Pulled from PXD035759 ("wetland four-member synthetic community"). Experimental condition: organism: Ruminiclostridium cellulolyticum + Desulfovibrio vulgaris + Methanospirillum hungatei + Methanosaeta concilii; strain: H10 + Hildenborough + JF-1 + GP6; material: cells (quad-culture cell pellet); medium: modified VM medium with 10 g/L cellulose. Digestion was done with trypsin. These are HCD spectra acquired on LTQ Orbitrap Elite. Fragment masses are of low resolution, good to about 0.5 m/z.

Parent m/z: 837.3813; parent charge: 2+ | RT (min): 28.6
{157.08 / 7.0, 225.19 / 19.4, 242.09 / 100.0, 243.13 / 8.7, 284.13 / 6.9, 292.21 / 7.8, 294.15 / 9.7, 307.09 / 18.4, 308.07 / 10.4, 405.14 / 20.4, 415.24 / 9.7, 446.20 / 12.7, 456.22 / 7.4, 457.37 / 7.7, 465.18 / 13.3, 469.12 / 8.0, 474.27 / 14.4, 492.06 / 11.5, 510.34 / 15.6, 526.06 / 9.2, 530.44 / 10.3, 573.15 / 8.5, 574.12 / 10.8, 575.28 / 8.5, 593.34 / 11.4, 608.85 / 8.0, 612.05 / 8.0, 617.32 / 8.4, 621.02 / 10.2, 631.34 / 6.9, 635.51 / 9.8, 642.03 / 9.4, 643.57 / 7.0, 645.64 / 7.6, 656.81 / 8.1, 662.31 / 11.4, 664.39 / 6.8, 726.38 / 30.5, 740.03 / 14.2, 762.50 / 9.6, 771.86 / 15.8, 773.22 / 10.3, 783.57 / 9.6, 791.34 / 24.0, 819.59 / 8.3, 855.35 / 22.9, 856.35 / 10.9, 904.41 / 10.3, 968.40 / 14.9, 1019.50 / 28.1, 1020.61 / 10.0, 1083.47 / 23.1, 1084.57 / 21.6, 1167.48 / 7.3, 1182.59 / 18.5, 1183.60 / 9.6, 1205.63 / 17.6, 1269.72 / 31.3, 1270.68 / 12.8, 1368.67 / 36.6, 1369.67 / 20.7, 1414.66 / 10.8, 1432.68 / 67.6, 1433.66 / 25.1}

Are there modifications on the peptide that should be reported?
Yes, the peptide carries oxidation on M13.

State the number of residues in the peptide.
Peptide length = 14 residues.

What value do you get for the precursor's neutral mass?
(m/z − 1.00728) × 2 = 1672.748 Da.

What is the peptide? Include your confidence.
#1 IQYSVDIESESEM[Oxidation]K, 99%

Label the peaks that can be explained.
{"294.15": "y_2+", "510.34": "y_4+", "726.38": "y_6+", "855.35": "y_7+", "968.40": "y_8+", "1083.47": "y_9+", "1182.59": "y_10+", "1269.72": "y_11+", "635.51": "y_11++", "1432.68": "y_12+", "242.09": "b_2+", "819.59": "b_7+", "1414.66": "y_12-H2O+", "225.19": "b_2-NH3+", "474.27": "b_4-H2O+", "573.15": "b_5-H2O+", "405.14": "b_3+ or y_3-H2O+", "492.06": "b_4+ or y_4-H2O+", "856.35": "y_7+ isotope", "1183.60": "y_10+ isotope", "1270.68": "y_11+ isotope", "1433.66": "y_12+ isotope"}